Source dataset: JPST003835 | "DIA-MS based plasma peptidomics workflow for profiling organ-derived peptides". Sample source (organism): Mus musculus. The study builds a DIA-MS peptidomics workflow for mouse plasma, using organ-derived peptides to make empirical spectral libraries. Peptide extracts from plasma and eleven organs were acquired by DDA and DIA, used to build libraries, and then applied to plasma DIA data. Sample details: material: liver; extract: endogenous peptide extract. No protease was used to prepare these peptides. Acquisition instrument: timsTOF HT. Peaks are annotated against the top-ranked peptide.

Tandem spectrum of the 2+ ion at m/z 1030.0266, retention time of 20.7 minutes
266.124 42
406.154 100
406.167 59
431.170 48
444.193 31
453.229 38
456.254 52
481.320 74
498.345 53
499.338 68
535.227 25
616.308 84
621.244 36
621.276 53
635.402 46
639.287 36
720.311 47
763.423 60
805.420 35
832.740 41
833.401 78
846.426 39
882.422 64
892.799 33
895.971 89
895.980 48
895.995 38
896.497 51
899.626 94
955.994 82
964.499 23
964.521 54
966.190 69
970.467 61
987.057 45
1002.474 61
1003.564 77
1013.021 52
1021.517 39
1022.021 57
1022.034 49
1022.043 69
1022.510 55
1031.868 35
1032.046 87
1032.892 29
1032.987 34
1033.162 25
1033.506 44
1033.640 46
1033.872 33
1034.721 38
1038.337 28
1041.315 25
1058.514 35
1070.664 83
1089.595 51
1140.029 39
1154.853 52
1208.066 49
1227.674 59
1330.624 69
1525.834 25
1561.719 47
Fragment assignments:
y4	498.345
y5 +H	635.402
y9	1089.595
y13	1525.834
y13++	763.423
y15++ +HQ	895.980
y16++ +H	964.499
b3 +MHH	406.167
b5 +QS	621.244
b6 +V	720.311
b7 +L	833.401
b8 +H	970.467
b11++ +SGY	639.287
b13 +FH	1561.719
y4-NH3	481.320
y16-NH3++	955.994
a7	805.420
prec-NH3++	1021.517
prec-NH3++ iso1	1022.021
Call: MHHQSVLHSGYFHPLLR
Estimated confidence: 99%
Mods: none
Error: +0.8 ppm
Share of listed intensity explained: 29%
Source protein: Delta-aminolevulinic acid dehydratase (Alad, P10518)
Precursor neutral mass: 2058.039 Da
Residues whose order the peaks leave open: S9-Y11, P14-R17